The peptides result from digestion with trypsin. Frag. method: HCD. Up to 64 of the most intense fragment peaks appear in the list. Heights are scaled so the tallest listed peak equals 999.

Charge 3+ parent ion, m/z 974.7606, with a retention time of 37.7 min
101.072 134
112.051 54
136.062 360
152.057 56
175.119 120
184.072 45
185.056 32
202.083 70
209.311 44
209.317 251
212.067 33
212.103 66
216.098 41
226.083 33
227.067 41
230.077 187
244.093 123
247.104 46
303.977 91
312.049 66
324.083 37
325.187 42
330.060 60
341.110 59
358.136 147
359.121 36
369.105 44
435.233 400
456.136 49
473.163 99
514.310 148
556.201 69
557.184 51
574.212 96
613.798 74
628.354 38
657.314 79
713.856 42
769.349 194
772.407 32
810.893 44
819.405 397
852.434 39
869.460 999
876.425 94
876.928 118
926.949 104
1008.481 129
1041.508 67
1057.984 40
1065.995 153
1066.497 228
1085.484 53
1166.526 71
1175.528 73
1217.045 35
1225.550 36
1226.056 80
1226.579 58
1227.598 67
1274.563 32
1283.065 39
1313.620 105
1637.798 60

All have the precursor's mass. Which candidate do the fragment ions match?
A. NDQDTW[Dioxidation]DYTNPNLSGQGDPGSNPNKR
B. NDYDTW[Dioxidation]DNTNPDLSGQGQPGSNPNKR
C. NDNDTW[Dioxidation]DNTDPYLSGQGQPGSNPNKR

A, NDQDTW[Dioxidation]DYTNPNLSGQGDPGSNPNKR.

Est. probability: 90%
Assigned peaks: 101.072 [immonium Q], 175.119 [y(1)], 202.083 [a(2)], 212.067 [b(2)-H2O], 212.103 [internal-NP], 216.098 [internal-TN], 230.077 [b(2)], 244.093 [internal-DQ], 325.187 [internal-PNL], 341.110 [b(3)-NH3], 358.136 [b(3)], 359.121 [internal-DQD], 435.233 [y(8)^2], 456.136 [b(4)-NH3], 473.163 [b(4)], 514.310 [y(4)], 556.201 [b(5)-H2O], 557.184 [b(5)-NH3], 574.212 [b(5)], 613.798 [y(12)^2], 628.354 [y(5)], 657.314 [y(13)^2], 713.856 [y(14)^2], 772.407 [y(7)], 810.893 [y(16)-NH3^2], 819.405 [y(16)^2], 852.434 [y(8)-NH3], 869.460 [y(8)], 876.425 [y(17)^2], 876.928 [y(17)^2 M+1], 926.949 [y(18)^2], 1008.481 [y(19)^2], 1041.508 [y(10)], 1065.995 [y(20)^2], 1066.497 [y(20)^2 M+1], 1166.526 [y(21)-NH3^2], 1217.045 [y(22)-NH3^2], 1225.550 [y(22)^2], 1226.056 [y(22)^2 M+1], 1226.579 [y(12)], 1274.563 [y(23)-NH3^2], 1283.065 [y(23)^2], 1313.620 [y(13)], 1637.798 [y(16)]